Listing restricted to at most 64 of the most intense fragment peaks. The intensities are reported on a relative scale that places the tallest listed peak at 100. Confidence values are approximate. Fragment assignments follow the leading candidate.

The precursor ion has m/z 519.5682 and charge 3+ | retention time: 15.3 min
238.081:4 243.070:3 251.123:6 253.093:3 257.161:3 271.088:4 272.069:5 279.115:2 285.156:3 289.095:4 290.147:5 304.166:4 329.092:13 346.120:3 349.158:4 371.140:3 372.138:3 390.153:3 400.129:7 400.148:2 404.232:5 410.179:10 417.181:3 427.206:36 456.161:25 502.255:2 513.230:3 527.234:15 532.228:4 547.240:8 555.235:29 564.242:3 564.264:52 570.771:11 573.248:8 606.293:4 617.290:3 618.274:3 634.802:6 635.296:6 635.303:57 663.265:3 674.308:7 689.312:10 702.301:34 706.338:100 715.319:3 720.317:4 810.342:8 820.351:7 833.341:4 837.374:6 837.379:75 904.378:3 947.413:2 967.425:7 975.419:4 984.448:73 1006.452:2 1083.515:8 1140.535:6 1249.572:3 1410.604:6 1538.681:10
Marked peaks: {"251.123": "internal FM-CO", "253.093": "internal HD", "271.088": "b2-H2O", "272.069": "b2-NH3", "279.115": "internal FM", "285.156": "internal GAGV", "289.095": "b2", "290.147": "y2", "304.166": "internal GVF", "329.092": "b3-NH3", "346.120": "b3", "390.153": "internal HHD", "400.129": "b4-NH3", "410.179": "y3-NH3", "427.206": "y3", "456.161": "b5-H2O", "547.240": "y4-NH3", "555.235": "b6-H2O", "564.264": "y4", "570.771": "y10++", "573.248": "b6", "606.293": "y11++", "617.290": "y5-H2O", "618.274": "y5-NH3", "634.802": "y12++", "635.303": "y5", "689.312": "y6-NH3", "702.301": "b7-H2O", "706.338": "y6", "720.317": "b7", "820.351": "y7-NH3", "833.341": "b8-H2O", "837.379": "y7", "904.378": "b9-H2O", "967.425": "y8-NH3", "975.419": "b10-H2O", "984.448": "y8", "1083.515": "y9", "1140.535": "y10", "1410.604": "y13-H2O"}
Candidate sequences:
* QC(cam)GAGVFMAAHHDR - secure, 99%
Monoisotopic mass: 1555.6773 Da | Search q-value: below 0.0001

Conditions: The specimen is from Adineta vaga. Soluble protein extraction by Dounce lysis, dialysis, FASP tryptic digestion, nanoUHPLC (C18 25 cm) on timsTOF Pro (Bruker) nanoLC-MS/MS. Sample details: material: whole animal soluble protein extract. Proteins were cut into peptides with trypsin. MS/MS acquired on timsTOF Pro.